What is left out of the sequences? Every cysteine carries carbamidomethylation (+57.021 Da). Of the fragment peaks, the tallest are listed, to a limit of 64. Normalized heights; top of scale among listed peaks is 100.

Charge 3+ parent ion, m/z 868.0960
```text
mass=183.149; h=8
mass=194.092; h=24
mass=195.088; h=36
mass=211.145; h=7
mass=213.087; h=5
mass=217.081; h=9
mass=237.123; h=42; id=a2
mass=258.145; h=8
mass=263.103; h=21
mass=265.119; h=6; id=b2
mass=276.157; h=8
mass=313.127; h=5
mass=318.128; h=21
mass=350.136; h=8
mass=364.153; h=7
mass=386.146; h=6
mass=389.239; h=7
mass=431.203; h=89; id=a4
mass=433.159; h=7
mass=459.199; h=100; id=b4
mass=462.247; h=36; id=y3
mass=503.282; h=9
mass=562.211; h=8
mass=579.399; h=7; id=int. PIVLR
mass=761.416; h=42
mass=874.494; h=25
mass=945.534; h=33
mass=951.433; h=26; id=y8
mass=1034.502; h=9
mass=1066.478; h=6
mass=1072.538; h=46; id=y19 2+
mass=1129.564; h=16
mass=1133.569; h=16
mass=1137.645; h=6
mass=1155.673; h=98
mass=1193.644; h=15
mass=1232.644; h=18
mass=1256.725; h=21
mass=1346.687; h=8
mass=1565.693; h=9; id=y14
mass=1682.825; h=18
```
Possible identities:
- TYGHPIVLRPVSSEDAMTADWTR | high, 90%
Modified residues: none
Chemical formula: C114H176N32O36S
Monoisotopic mass: 2601.2646 Da
Precursor error: +0.6 ppm
Matched intensity: 40%
Bonds covered: 5 of 22
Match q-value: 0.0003
Observed mass: 2601.266 Da
Stretches of unproven order: T1-Y2, G3-H4, P5-R9, P10-D15, A16-D20, W21-R23
Looks chimeric with: NPFRVEYQVVNLEK [z=2] - y2 276.157; y3 389.239; y4 503.282; b8 1034.502; b9 1133.569; b10 1232.644; b11 1346.687

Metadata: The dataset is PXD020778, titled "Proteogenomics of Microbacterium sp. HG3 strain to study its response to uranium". The analysed material came from Microbacterium sp. Sample details: strain: HG3. Digested with trypsin. The data come from Q Exactive HF.